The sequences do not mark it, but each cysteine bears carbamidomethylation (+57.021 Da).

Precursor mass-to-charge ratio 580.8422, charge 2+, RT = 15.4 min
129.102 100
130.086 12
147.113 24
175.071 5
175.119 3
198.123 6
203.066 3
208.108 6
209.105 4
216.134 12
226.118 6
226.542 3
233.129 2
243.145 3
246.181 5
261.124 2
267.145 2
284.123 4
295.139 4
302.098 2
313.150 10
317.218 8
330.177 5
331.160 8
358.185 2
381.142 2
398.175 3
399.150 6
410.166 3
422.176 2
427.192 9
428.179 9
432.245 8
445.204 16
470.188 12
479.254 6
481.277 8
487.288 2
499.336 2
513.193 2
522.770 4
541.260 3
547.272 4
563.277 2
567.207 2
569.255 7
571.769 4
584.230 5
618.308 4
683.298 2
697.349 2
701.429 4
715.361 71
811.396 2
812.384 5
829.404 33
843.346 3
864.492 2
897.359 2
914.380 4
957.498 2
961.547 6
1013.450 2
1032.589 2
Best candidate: KAPYTTPVKR (90%)
Modifications: none; Molecular formula: C53H89N15O14; Monoisotopic mass: 1159.6713 Da; Explained intensity: 5%; Source protein: Probable glycine dehydrogenase (decarboxylating) subunit 2 (gcvPB, H9UCE6); Location: 452-461; Precursor neutral mass: 1159.670 Da; Residues the ladder does not order: P7-K9
Annotated peaks: 175.12 -> y1; 481.28 -> y8^2+; 499.34 -> y4; 701.43 -> y6; 864.49 -> y7; 961.55 -> y8; 1032.59 -> y9

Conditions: Sample: Fervidobacterium pennivorans DSM 9078. Digestion of the proteins employed trypsin. MS/MS acquired on Orbitrap Exploris 480.